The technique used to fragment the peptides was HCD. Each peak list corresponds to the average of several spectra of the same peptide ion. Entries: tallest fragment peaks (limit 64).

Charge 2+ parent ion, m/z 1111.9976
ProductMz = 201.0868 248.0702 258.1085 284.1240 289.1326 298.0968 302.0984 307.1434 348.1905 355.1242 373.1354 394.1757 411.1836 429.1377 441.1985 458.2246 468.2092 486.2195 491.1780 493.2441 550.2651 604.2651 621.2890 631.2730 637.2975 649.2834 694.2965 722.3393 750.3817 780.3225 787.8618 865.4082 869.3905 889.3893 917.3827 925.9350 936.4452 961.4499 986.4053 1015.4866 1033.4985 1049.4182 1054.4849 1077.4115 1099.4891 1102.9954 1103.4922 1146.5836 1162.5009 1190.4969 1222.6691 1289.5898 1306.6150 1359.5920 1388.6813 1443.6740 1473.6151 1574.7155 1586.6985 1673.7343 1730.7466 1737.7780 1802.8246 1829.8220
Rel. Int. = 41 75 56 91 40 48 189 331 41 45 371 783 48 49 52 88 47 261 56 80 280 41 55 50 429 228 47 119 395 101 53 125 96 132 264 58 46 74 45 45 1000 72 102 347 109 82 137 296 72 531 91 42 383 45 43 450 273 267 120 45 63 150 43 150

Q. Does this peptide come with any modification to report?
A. Yes, the peptide bears carbamidomethylation on C9 and carbamidomethylation on C19.

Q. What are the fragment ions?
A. 307.1434 is y2; 394.1757 is y3; 493.2441 is y4; 550.2651 is y5; 637.2975 is y6; 750.3817 is y7; 865.4082 is y8; 936.4452 is y9; 1033.4985 is y10; 1146.5836 is y11; 1306.6150 is y12; 1443.6740 is y13; 722.3393 is y13++; 1574.7155 is y14; 787.8618 is y14++; 1737.7780 is y15; 869.3905 is y15++; 925.9350 is y16++; 961.4499 is y17++; 1054.4849 is y19++; 302.0984 is b3; 373.1354 is b4; 486.2195 is b5; 649.2834 is b6; 780.3225 is b7; 917.3827 is b8; 1077.4115 is b9; 1190.4969 is b10; 1473.6151 is b13; 1586.6985 is b14; 1673.7343 is b15; 1730.7466 is b16; 1829.8220 is b17; 289.1326 is y2-H2O; 1015.4866 is y10-H2O; 1289.5898 is y12-NH3; 355.1242 is b4-H2O; 468.2092 is b5-H2O; 631.2730 is b6-H2O; 458.2246 is a5; 621.2890 is a6; 889.3893 is a8; 1049.4182 is a9; 1162.5009 is a10; 1102.9954 is p-H2O++; 1103.4922 is p-NH3++; 201.0868 is int EA; 248.0702 is int SC(+57.02); 258.1085 is int GEA; 284.1240 is int PAD; 298.0968 is int HC(+57.02); 348.1905 is int ALY; 411.1836 is int HC(+57.02)L; 429.1377 is int MHC(+57.02)

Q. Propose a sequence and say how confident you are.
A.
* DGEALYMHC(+57.02)LPADISGVSC(+57.02)K, 0.99